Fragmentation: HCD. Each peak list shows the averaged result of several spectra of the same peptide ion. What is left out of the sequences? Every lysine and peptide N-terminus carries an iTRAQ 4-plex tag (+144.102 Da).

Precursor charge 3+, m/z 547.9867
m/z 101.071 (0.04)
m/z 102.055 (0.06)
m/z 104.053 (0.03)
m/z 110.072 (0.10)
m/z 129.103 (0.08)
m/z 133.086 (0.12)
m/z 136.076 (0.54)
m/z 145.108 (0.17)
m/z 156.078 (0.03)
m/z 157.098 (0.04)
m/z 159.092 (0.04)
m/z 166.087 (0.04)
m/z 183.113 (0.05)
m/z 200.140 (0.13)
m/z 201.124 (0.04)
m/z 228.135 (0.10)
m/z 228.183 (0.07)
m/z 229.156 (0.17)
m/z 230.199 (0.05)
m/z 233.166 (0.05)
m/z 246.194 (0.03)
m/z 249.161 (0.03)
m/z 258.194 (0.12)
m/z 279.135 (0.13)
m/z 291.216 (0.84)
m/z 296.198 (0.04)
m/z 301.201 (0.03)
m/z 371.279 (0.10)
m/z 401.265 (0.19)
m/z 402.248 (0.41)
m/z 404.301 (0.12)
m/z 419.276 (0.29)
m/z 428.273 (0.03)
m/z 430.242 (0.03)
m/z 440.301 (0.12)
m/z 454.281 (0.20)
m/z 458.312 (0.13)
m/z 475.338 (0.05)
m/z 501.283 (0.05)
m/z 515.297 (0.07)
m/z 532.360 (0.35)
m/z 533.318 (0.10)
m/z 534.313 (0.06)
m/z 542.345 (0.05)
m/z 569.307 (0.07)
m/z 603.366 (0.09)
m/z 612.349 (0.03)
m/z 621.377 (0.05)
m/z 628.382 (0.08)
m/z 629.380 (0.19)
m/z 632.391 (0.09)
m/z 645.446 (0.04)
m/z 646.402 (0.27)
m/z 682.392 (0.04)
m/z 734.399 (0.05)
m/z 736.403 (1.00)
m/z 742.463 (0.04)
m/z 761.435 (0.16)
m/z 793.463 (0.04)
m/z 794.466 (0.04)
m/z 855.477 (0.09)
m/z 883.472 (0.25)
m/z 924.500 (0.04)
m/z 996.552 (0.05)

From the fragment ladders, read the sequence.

The precursor at m/z 547.9867 with charge 3+ has a neutral mass of 1640.938 Da.

y series, read from the C-terminus, starting from water plus a proton (19.018):
y1 291.216: +272.198 = K(+144.10)
y2 419.276: +128.060 = Q
y3 532.360: +113.084 = L/I
y4 646.402: +114.042 = N
Spacing between the final y ion and MH+: 995.54 = residues not identified by this step

b ladder from the N-terminus, baseline proton = 1.007:
b1 258.194: +257.187 = L/I with the terminal +144.10
b2 371.279: +113.085 = L/I
b3 458.312: +87.033 = S
b4 621.377: +163.065 = Y
b5 736.403: +115.026 = D
b6 883.472: +147.069 = F
b7 996.552: +113.080 = L/I

matched_peptide = LLSYDFLNIQK; calculated_mass = 1640.938 Da. Note that the steps do not separate L from I.

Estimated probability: 0.99
Fragment matches:
| m/z | ion |
|---|---|
| 101.071 | immonium Q |
| 136.076 | immonium Y |
| 145.108 | tag ion |
| 183.113 | LS-18 internal |
| 200.140 | LN-28 internal |
| 201.124 | LS internal |
| 228.135 | LN internal |
| 230.199 | a1 |
| 258.194 | b1 |
| 291.216 | y1 |
| 371.279 | b2 |
| 401.265 | y2-18 |
| 402.248 | y2-17 |
| 419.276 | y2 |
| 440.301 | b3-18 |
| 458.312 | b3 |
| 532.360 | y3 |
| 603.366 | b4-18 |
| 621.377 | b4 |
| 629.380 | y4-17 |
| 646.402 | y4 |
| 736.403 | b5 |
| 742.463 | y5-17 |
| 855.477 | a6 |
| 883.472 | b6 |
| 996.552 | b7 |